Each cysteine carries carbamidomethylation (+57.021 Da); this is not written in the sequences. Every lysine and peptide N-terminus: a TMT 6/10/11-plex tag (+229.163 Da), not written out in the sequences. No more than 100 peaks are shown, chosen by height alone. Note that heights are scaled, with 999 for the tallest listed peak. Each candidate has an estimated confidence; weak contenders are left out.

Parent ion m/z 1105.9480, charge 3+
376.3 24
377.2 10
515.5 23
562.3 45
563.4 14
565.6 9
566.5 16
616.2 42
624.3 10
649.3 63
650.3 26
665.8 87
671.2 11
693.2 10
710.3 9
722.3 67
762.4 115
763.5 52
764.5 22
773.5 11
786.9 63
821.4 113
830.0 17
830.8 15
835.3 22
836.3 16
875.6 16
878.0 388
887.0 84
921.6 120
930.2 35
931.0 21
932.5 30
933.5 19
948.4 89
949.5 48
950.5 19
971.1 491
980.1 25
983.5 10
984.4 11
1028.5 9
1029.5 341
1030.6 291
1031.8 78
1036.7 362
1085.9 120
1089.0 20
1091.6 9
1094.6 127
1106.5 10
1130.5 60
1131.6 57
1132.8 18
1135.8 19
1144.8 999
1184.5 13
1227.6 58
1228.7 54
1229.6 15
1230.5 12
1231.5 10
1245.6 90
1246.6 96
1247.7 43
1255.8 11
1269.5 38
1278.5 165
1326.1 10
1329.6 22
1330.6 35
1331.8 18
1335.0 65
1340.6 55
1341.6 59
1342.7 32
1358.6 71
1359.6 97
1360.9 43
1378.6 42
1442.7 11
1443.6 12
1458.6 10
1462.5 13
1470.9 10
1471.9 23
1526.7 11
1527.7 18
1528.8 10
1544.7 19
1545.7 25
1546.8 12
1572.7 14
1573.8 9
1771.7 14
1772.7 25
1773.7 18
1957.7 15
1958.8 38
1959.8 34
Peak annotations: 1029.5 = y8, 762.4 = y5, 1245.6 = y10, 948.4 = b6, 665.8 = b10++, 1358.6 = y11, 649.3 = y4, 1130.5 = y9, 1341.6 = y11-NH3, 1227.6 = y10-H2O, 763.5 = y5 13C, 949.5 = b6 13C, 562.3 = y3, 930.2 = b15++, 1342.7 = y11-NH3 13C, 932.5 = y7, 650.3 = y4 13C, 515.5 = y8++, 1329.6 = b10, 835.3 = b5, 933.5 = y7 13C, 563.4 = y3 13C
Candidates, best first:
  FVCAQLPNAVLESISVIDTPGILSGEK [0.99]
Modified residues: only the fixed ones
Elemental formula: C143[13C]8H249N33[15N]2O45S
Monoisotopic mass: 3314.8202 Da
Error: +0.6 ppm
Matched intensity: 22%
Backbone bonds with an ion: 12 of 26
Source protein: EH domain-containing protein 3 (Ehd3, Q9QXY6)
Location: 136-162
Residues whose order the peaks leave open: F1-Q5, P7-V10, L11-S15, G21-I22, G25-K27

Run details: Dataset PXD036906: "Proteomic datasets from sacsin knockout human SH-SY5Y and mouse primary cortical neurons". The sample was prepared from Mus musculus. Digestion was done with trypsin. Fragmentation type: CID. Fragment masses are of low resolution, good to about 0.5 m/z.